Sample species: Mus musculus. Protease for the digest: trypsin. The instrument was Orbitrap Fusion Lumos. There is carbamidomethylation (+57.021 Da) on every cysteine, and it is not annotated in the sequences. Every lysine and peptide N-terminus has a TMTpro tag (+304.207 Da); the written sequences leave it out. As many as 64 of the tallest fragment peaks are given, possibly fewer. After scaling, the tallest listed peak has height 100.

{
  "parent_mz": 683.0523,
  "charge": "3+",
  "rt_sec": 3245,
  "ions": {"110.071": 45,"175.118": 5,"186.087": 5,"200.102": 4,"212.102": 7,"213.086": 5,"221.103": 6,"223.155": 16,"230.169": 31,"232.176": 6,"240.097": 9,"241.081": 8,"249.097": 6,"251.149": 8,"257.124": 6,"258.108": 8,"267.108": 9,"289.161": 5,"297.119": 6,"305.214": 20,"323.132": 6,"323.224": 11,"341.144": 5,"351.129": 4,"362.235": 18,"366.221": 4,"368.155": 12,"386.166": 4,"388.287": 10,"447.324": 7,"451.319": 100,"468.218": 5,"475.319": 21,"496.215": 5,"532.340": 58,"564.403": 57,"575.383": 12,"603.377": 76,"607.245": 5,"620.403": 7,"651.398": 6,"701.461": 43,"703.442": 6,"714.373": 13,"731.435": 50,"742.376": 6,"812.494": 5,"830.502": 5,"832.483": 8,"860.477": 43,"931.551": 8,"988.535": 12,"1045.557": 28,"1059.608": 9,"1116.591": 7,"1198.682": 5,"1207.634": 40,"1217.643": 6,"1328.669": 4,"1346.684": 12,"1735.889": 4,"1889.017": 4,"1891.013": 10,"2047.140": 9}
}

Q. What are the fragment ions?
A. y1+ 451.319, y2+ 564.403, y3+ 701.461, y4+ 830.502, y5+ 931.551, y7+ 1059.608, b1+ 362.235, b2+ 475.319, b3+ 532.340, b4+ 603.377, b5+ 731.435, b6+ 860.477, b7+ 988.535, b8+ 1045.557, b9+ 1116.591, b10+ 1217.643, b11+ 1346.684, b12++ 742.376, y4-H2O+ 812.494, y10-NH3++ 714.373, b11-H2O+ 1328.669, a2+ 447.324, a4+ 575.383, a5+ 703.442, a6+ 832.483, p+ 2047.140, internal-QG 186.087, internal-AQ 200.102, internal-HI-CO 223.155, internal-QE-H2O 240.097, internal-EH-H2O 249.097, internal-HI 251.149, internal-GAQ 257.124, internal-QE 258.108, internal-EH 267.108, internal-TEH 368.155, internal-QEQ 386.166, Imm-H 110.071, whole tag 305.214

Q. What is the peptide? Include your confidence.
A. GLGAQEQGATEHIK
Posterior probability: 99%

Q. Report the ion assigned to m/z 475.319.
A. m/z 475.319 is labelled b2+, which refers to the first 2 residues (GL), charge 1+.

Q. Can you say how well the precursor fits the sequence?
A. The theoretical value, m/z 683.0524, yields a relative error of -0.2 ppm.